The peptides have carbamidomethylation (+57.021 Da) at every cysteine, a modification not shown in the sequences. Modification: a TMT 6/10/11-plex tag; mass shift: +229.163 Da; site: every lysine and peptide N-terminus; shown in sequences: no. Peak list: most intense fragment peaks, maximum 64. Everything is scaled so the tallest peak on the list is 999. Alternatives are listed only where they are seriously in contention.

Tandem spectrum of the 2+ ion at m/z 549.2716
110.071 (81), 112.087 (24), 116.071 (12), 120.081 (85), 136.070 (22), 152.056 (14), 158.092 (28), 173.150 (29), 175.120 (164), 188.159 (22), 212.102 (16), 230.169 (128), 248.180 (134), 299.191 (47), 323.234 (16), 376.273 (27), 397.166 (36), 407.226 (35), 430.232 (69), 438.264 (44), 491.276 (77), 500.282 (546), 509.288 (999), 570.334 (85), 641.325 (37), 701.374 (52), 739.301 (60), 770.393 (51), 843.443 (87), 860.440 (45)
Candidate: S[Phospho]MPNLAR (prob. 98%)
Chemical formula: C40[13C]4H78N12[15N]O15PS
Monoisotopic mass: 1096.5303 Da
Error: -1.5 ppm
Matched intensity: 40%
Backbone bonds with an ion: 4 of 6
Source protein: SLAIN motif-containing protein 1 (SLAIN1, Q8ND83)
Protein positions: 403-409
Order not shown by the fragments: P3-N4, L5-A6
Interpreted peaks: [(112.087, "imm R-NH3"), (158.092, "y1-NH3"), (175.120, "y1"), (230.169, "intact tag"), (397.166, "b1"), (430.232, "b2-H3PO4"), (500.282, "precursor-H3PO4++"), (570.334, "y5"), (641.325, "b4-H3PO4"), (701.374, "y6"), (739.301, "b4")]

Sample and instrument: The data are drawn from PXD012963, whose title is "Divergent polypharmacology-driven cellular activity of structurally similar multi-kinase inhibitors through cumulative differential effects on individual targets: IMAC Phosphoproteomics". The sample comes from Homo sapiens. Sample details: strain: NCI-H1155; material: cells; health: lung cancer cell line; dose: 1 µM; time: 3 h; extract: IMAC phosphopeptide enrichment; tmt channels: DMSO vehicle, foretinib, cabozantinib (duplicates each). Proteins were digested with trypsin. Mass spectrometer used: Q Exactive.